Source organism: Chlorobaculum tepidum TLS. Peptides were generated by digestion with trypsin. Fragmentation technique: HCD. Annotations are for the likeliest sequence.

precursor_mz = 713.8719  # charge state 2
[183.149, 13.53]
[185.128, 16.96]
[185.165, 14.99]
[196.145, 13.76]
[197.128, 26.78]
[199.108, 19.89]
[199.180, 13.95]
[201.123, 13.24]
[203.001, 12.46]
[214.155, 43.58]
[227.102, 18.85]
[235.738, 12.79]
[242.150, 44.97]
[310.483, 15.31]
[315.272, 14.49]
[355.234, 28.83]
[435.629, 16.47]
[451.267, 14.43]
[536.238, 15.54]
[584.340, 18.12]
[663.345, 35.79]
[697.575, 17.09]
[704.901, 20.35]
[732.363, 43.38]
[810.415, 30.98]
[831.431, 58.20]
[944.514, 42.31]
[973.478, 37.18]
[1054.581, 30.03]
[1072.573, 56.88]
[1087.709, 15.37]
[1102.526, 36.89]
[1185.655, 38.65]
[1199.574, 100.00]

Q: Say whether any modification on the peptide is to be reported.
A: No, there is none to report.

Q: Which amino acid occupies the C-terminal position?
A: Arginine [R].

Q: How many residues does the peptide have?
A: The peptide has 11 residues.

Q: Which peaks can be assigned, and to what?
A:
451.27 y3+
663.35 y5+
810.42 y6+
973.48 y7+
1102.53 y8+
1199.57 y9+

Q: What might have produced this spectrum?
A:
  KVPEYFPDYLR, probability 99%

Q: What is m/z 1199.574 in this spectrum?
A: m/z 1199.574, ion y9+, the last 9 residues (PEYFPDYLR), charge 1+.